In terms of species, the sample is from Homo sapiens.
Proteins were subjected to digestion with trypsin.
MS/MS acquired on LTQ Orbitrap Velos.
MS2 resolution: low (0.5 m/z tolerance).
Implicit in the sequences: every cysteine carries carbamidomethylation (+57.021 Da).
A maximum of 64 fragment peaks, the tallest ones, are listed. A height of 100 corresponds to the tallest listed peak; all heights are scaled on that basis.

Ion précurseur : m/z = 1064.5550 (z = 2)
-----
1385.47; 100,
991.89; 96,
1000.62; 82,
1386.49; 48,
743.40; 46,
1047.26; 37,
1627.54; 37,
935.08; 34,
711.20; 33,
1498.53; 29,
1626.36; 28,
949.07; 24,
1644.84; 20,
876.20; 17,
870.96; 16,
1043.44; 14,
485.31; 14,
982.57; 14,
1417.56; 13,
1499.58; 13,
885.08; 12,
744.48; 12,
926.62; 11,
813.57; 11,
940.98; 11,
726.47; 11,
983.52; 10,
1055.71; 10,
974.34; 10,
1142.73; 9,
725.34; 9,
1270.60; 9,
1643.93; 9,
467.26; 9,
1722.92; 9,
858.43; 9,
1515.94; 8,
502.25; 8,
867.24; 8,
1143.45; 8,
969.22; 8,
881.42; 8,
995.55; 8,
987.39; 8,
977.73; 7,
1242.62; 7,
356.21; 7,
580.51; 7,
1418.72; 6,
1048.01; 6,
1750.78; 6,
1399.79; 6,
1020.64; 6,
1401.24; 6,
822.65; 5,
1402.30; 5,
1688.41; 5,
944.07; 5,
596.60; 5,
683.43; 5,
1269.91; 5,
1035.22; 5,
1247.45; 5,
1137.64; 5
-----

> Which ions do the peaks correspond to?
y4 (502.25); y6 +LK (743.40); y7 +D (858.43); y10 +NFQ (1247.45); y12 +GL (1417.56); y14 +PE (1643.93); y14^2 (822.65); y16^2 +PR (949.07); b6 (711.20); b8 +GL (881.42); b9 +N (995.55); b11 +FQ (1270.60); b12 +D (1385.47); b13 +L (1498.53); b15^2 +KN (870.96); b16^2 +Q (935.08); b17^2 +L (991.89); y6-H2O (725.34); y12-H2O (1399.79); b4-H2O (467.26); b4 or y4-NH3 (485.31); precursor-H2O^2 (1055.71); y6+i (744.48); b12+i (1386.49); y12+i (1418.72); b13+i (1499.58)

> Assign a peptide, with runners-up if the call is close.
* ACPRPEGLNFQDLKNQLK, firm, 99%

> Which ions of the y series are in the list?
y4, y6, y7, y10, y12, y14 and y16.